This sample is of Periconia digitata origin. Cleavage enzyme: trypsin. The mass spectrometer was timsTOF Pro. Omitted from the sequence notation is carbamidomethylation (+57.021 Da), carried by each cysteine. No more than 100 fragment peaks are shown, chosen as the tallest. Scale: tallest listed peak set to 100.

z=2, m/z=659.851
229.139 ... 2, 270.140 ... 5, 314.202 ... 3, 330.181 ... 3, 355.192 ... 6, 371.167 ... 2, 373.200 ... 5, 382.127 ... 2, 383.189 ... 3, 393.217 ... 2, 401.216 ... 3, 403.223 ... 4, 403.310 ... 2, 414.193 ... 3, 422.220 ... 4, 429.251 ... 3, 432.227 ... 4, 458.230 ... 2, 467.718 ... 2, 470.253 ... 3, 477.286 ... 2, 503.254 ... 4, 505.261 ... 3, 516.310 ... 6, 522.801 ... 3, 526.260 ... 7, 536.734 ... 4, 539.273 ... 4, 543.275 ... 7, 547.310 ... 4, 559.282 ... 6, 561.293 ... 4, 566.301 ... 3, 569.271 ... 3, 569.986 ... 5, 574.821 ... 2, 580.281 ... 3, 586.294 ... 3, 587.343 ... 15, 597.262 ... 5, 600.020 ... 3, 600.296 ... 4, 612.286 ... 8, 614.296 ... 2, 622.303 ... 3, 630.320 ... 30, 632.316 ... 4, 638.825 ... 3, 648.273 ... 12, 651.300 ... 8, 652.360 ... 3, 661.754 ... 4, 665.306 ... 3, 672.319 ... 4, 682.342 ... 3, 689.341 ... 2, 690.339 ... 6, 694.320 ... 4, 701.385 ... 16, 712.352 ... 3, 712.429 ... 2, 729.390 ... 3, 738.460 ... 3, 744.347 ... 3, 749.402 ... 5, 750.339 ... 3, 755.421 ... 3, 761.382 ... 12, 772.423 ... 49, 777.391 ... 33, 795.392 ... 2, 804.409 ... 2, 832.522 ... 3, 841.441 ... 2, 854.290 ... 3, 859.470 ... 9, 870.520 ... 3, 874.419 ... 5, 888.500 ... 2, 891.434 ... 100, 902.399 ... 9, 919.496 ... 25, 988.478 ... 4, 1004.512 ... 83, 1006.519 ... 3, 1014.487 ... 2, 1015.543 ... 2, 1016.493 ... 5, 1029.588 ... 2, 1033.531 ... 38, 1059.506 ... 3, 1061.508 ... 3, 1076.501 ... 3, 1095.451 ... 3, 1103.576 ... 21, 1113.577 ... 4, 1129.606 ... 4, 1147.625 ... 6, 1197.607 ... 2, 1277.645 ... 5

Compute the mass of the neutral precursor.
Taking the proton mass 1.00728 off the m/z and then multiplying by 2 gives 1317.687 Da.

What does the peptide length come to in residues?
12 amino acid residues.

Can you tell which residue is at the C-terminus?
That is arginine (R).

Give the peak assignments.
  403.223 y3
  516.310 y4
  587.343 y5
  701.385 y6
  772.423 y7
  919.496 y8
  1033.531 y9
  1016.493 y9-17
  1129.606 y10-17
  383.189 b4-17
  600.296 b6-18

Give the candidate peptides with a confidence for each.
TALNFANALLDR, 0.99

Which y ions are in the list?
y3, y4, y5, y6, y7, y8 and y9.

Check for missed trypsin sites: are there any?
None were missed.